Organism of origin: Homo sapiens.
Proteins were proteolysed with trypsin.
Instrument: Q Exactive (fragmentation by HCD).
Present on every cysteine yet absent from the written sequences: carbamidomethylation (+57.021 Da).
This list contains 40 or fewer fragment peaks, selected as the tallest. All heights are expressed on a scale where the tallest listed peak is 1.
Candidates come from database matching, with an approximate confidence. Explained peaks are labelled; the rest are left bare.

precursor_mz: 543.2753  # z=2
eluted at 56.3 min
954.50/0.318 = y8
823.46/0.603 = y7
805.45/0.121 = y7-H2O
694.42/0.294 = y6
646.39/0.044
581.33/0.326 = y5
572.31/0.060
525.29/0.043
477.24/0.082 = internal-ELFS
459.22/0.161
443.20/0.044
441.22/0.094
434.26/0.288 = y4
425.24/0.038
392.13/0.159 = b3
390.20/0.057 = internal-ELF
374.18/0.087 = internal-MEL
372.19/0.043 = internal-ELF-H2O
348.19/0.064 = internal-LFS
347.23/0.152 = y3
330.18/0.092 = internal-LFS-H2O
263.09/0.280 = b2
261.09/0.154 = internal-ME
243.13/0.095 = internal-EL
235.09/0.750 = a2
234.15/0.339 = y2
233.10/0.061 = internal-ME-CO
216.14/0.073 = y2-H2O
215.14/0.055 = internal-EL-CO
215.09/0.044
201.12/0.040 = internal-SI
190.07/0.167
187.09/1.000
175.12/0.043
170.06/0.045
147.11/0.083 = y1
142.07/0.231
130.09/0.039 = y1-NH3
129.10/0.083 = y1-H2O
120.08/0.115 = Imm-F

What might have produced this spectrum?
MMELFSISK (0.99)

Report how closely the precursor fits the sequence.
The calculated m/z equals 543.2721; accordingly, the error equals +5.9 ppm.

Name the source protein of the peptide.
Phosphoenolpyruvate carboxykinase, cytosolic [GTP] (PCK1, P35558), residues 574 to 582.

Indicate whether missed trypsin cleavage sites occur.
None were missed.

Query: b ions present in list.
b2 and b3.